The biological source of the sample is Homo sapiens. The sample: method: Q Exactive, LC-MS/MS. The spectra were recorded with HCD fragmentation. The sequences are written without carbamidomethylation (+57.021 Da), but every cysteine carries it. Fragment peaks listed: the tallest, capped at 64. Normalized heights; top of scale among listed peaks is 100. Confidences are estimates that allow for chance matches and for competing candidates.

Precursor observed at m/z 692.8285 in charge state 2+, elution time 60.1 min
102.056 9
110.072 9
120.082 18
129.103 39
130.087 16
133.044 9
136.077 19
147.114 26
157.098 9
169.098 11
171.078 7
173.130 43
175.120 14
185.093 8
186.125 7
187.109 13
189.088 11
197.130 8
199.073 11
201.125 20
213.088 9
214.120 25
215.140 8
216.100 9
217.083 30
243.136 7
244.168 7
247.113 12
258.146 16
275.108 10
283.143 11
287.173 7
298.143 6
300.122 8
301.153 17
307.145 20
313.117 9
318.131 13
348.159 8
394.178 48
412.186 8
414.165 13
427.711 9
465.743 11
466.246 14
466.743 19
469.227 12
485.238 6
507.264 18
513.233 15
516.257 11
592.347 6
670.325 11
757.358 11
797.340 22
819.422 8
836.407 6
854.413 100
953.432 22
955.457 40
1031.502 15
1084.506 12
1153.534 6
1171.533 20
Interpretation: GGVSQ(+0.98)TPSYLSCK (near certain, 99%)
Formula: C58H93N15O22S
Monoisotopic mass: 1383.6340 Da
Precursor mass error: +6.1 ppm
Cleavages seen: 10 of 12
From protein: Betaine--homocysteine S-methyltransferase 1 (BHMT, Q93088)
Protein's organism: Homo sapiens
Precursor neutral mass: 1383.642 Da
Ions assigned: y7 at 854.413, y3 at 394.178, int(LS-CO) at 173.130, y8 at 955.457, y1-H2O at 129.103, int(SQ(+0.98)) at 217.083, y1 at 147.114, b3 at 214.120, int(LS) at 201.125, y2 at 307.145, y10 at 1171.533, Y immonium at 136.077, y4 at 507.264, b4 at 301.153, y1-NH3 at 130.087, b6-H2O at 513.233, int(VS) at 187.109, int(SQ(+0.98)T) at 318.131, y8-H2O++ at 469.227, y9 at 1084.506, y6 at 757.358, y5 at 670.325, int(SQ(+0.98)-CO) at 189.088, int(VS-H2O) at 169.098, b4-H2O at 283.143, int(SQ(+0.98)-H2O) at 199.073, y7++ at 427.711, int(GV) at 157.098, C(cam) immonium at 133.044, b5-H2O at 412.186, int(SQ(+0.98)T-H2O) at 300.122, int(PSY) at 348.159, int(PS) at 185.093, a3 at 186.125, y7-H2O at 836.407, y10-H2O at 1153.534